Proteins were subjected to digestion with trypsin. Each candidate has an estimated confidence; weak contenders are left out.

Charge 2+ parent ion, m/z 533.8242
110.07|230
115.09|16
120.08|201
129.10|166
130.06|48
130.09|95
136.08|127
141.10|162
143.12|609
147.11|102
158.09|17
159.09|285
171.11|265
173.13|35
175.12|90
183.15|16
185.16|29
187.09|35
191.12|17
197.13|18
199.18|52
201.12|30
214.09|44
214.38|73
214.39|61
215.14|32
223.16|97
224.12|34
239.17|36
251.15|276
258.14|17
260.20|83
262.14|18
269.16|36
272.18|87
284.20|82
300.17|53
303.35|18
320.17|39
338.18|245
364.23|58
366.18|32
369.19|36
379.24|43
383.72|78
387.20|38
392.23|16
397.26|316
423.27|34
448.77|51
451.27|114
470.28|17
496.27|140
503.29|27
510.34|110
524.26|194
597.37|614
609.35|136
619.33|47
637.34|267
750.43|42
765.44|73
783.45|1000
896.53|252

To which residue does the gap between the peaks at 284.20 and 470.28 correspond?
Here the gap is 186.08, a match for tryptophan (W) with its residue mass of 186.08.

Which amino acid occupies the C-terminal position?
K, lysine.

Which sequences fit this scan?
  GLIWSLHLK [very high, 99%]

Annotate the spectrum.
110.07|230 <H immonium>
115.09|16 <?>
120.08|201 <?>
129.10|166 <y(1)-H2O>
130.06|48 <?>
130.09|95 <y(1)-NH3>
136.08|127 <?>
141.10|162 <?>
143.12|609 <a(2)>
147.11|102 <y(1)>
158.09|17 <?>
159.09|285 <W immonium>
171.11|265 <b(2)>
173.13|35 <int SL-CO>
175.12|90 <?>
183.15|16 <?>
185.16|29 <?>
187.09|35 <?>
191.12|17 <?>
197.13|18 <?>
199.18|52 <?>
201.12|30 <int SL>
214.09|44 <?>
214.38|73 <?>
214.39|61 <?>
215.14|32 <?>
223.16|97 <int LH-CO>
224.12|34 <?>
239.17|36 <?>
251.15|276 <int LH>
258.14|17 <?>
260.20|83 <y(2)>
262.14|18 <?>
269.16|36 <?>
272.18|87 <int IW-CO>
284.20|82 <b(3)>
300.17|53 <int IW>
303.35|18 <?>
320.17|39 <int SLH-H2O>
338.18|245 <int SLH>
364.23|58 <int LHL>
366.18|32 <?>
369.19|36 <int IWS-H2O>
379.24|43 <y(3)-H2O>
383.72|78 <y(6)-NH3^2+>
387.20|38 <int IWS>
392.23|16 <y(6)^2+>
397.26|316 <y(3)>
423.27|34 <?>
448.77|51 <y(7)^2+>
451.27|114 <int SLHL>
470.28|17 <b(4)>
496.27|140 <?>
503.29|27 <?>
510.34|110 <y(4)>
524.26|194 <int WSLH>
597.37|614 <y(5)>
609.35|136 <?>
619.33|47 <?>
637.34|267 <?>
750.43|42 <?>
765.44|73 <y(6)-H2O>
783.45|1000 <y(6)>
896.53|252 <y(7)>